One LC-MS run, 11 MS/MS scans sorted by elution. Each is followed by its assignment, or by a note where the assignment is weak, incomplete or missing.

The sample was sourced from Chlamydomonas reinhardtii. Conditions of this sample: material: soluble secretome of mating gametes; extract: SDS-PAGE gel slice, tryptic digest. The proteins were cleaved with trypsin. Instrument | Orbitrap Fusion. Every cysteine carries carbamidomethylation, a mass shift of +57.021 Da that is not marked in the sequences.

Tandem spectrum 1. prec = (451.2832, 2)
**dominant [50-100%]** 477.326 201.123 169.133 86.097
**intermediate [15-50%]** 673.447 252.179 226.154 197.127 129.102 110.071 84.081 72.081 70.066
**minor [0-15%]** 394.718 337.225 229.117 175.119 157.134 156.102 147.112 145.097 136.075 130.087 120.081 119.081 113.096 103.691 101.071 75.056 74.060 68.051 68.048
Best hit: no confident match

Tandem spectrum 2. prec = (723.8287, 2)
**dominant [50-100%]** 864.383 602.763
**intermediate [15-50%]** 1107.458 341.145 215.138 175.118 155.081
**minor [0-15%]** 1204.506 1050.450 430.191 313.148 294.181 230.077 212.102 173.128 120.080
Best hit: ELPGGEPENFSDR
Est. probability: 90%
Mods: none
Share of listed intensity explained: 90%
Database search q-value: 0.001
Species: Chlamydomonas reinhardtii
Fragment assignments: 864.383 -> y7+, 602.763 -> y11++, 341.145 -> internal PEN, 1107.458 -> y10+, 215.138 -> a2+, 175.118 -> y1+, 155.081 -> internal PG, 1050.450 -> y9+, 1204.506 -> y11+, 120.080 -> imm F, 212.102 -> internal PGG

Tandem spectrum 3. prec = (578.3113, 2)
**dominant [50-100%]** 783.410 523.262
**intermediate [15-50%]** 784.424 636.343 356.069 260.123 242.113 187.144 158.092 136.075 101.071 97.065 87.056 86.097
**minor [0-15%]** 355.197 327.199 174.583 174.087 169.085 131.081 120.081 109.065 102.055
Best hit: SATIFIGGAYR
Est. probability: 90%
Mods: none
Share of listed intensity explained: 69%
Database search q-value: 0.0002
Species: Chlamydomonas reinhardtii
Fragment assignments: 783.410 -> y7+, 523.262 -> y5+, 636.343 -> y6+, 86.097 -> imm L/I, 242.113 -> b3-H2O+, 158.092 -> y1-NH3+, 260.123 -> b3+, 136.075 -> imm Y, 131.081 -> a2+, 120.081 -> imm F, 355.197 -> b4-H2O+

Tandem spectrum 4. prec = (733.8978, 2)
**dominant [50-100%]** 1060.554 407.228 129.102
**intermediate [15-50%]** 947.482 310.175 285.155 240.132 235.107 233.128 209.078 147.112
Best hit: KEGLYDAVALPYK
Est. probability: 90%
Mods: none
Share of listed intensity explained: 81%
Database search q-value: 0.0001
Species: Chlamydomonas reinhardtii
Fragment assignments: 129.102 -> y1-H2O+, 407.228 -> y3+, 1060.554 -> b10+, 147.112 -> y1+, 947.482 -> b9+, 310.175 -> y2+, 240.132 -> b2-H2O+

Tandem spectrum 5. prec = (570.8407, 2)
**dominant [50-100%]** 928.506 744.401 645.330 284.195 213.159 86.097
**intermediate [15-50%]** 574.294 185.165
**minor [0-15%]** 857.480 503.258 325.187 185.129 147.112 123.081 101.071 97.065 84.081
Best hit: VLALVAAAEQR
Est. probability: 99%
Mods: none
Share of listed intensity explained: 91%
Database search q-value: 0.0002
Species: Chlamydomonas reinhardtii
Fragment assignments: 86.097 -> imm L/I, 284.195 -> b3+, 744.401 -> y7+, 645.330 -> y6+, 213.159 -> b2+, 928.506 -> y9+, 185.165 -> a2+, 574.294 -> y5+, 503.258 -> y4+, 857.480 -> y8+, 101.071 -> imm Q, 185.129 -> internal LA

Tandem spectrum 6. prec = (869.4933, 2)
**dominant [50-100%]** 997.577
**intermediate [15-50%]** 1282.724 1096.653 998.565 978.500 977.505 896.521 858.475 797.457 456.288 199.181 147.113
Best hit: VAATLDAVTVLNNPALR
Est. probability: 90%
Mods: none
Share of listed intensity explained: 55%
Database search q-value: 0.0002
Species: Chlamydomonas reinhardtii
Fragment assignments: 997.577 -> y9+, 1282.724 -> b13+, 1096.653 -> y10+, 797.457 -> y7+, 896.521 -> y8+, 456.288 -> b5+

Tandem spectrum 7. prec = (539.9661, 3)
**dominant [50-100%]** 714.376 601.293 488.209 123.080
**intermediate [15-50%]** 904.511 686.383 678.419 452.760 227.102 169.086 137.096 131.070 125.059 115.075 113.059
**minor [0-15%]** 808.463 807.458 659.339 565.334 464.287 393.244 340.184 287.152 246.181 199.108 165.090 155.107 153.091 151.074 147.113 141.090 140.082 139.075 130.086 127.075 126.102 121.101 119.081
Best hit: SREDLLPELTAFVK
Est. probability: 99%
Mods: none
Share of listed intensity explained: 59%
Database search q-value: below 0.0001
Species: Chlamydomonas reinhardtii
Fragment assignments: 601.293 -> b5+, 488.209 -> b4+, 714.376 -> b6+, 904.511 -> y8+, 452.760 -> y8++, 686.383 -> a6+, 227.102 -> internal PE, 678.419 -> y6+, 808.463 -> y7+ isotope, 807.458 -> y7+, 147.113 -> y1+, 199.108 -> internal PE-CO, 565.334 -> y5+, 340.184 -> internal LPE, 464.287 -> y4+, 659.339 -> internal PELTAF, 246.181 -> y2+, 130.086 -> y1-NH3+

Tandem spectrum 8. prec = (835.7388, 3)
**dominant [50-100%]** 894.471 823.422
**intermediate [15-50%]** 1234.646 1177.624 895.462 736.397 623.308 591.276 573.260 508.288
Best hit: EAATFAFGSIM(ox)EGPSVASLDAYVR
Est. probability: 90%
Mods: oxidation on M11
Share of listed intensity explained: 93%
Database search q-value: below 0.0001
Species: Chlamydomonas reinhardtii
Fragment assignments: 894.471 -> y8+, 823.422 -> y7+, 1177.624 -> y11+, 623.308 -> y5+, 508.288 -> y4+, 736.397 -> y6+, 1234.646 -> y12+, 573.260 -> b6-H2O+, 591.276 -> b6+

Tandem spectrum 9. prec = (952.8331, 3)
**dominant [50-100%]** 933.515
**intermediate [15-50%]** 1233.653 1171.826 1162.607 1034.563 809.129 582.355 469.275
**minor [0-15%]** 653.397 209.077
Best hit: AAAAALLAAAANVNAETEAGATPLYAAVSGR
Est. probability: 60%
Fragment assignments: 933.515 -> y9+, 582.355 -> b7+, 1162.607 -> y12+, 1034.563 -> y10+, 1233.653 -> y13+, 469.275 -> b6+, 653.397 -> b8+

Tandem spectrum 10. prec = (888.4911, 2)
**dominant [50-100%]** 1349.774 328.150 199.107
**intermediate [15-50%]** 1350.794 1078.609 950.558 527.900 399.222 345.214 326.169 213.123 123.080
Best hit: TPEVSALQDLLIYSVK
Est. probability: 90%
Mods: none
Share of listed intensity explained: 63%
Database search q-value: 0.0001
Fragment assignments: 328.150 -> b3+, 1349.774 -> y12+, 199.107 -> b2+, 950.558 -> y8+, 1078.609 -> y9+, 326.169 -> internal PEV

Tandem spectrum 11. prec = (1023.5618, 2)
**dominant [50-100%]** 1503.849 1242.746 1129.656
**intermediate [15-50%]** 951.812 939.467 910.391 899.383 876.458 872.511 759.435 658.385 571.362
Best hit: GGEVSLNFLGSLLTSPLSVR
Est. probability: 90%
Mods: none
Share of listed intensity explained: 77%
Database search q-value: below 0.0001
Species: Chlamydomonas reinhardtii
Fragment assignments: 1129.656 -> y11+, 1242.746 -> y12+, 1503.849 -> y14+, 759.435 -> y7+, 658.385 -> y6+, 872.511 -> y8+, 571.362 -> y5+